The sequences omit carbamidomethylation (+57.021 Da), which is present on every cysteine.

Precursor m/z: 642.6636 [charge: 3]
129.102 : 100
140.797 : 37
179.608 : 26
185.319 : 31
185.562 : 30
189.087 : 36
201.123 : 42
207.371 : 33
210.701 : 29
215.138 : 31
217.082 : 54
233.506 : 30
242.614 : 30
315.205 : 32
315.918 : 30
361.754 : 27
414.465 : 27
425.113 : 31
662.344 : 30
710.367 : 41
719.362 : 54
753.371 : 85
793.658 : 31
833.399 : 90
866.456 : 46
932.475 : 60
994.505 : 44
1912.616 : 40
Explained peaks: none made
Ranked matches: no peptide assigned
Observed mass: 1924.969 Da

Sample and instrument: organism=Trichoplusia ni. Conditions of this sample: strain: High Five cells; material: purified recombinant human UBR4/KCMF1/CALM1 complex with copurified insect proteins; extract: HisTrap affinity and size-exclusion purification. Protease: trypsin. Acquired on Orbitrap Exploris 480 with HCD.